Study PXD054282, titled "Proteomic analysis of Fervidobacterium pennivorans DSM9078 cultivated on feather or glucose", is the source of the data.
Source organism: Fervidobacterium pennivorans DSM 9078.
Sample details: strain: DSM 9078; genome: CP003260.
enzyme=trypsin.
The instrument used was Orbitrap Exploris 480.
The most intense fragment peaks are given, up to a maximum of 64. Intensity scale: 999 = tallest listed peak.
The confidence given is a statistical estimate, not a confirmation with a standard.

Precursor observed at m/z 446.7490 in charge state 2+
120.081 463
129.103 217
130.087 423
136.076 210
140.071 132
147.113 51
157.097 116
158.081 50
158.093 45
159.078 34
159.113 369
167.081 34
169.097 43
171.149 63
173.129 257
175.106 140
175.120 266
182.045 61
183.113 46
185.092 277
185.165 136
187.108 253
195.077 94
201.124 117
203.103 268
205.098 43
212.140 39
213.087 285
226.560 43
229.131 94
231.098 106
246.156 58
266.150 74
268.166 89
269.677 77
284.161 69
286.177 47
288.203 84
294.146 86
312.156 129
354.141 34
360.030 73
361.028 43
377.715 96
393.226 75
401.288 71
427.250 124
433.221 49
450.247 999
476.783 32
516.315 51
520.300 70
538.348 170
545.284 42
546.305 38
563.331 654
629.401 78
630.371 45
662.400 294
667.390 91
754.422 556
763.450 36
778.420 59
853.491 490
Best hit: ETVIGFAR
Match confidence: very high, 99%
Modified residues: none
Theoretical neutral mass: 891.4814 Da
Intensity explained: 40%
Organism: Fervidobacterium pennivorans
Observed mass: 891.483 Da
Stretches of unproven order: none
Peak identities:
mz,ion
450.247,y4
563.331,y5
120.081,imm. F
662.400,y6
213.087,b2-H2O
203.103,a2
175.120,y1
312.156,b3-H2O
231.098,b2
229.131,y2-NH3
393.226,y3
246.156,y2
433.221,y4-NH3
158.093,y1-NH3
546.305,y5-NH3
763.450,y7
Likely co-fragmented peptide: TTVSVVSEHILR, charge 3, m/z 447.59; its peaks: y2 288.203, y3 401.288, y4 538.348, y5 667.390, y6 754.422, y7 853.491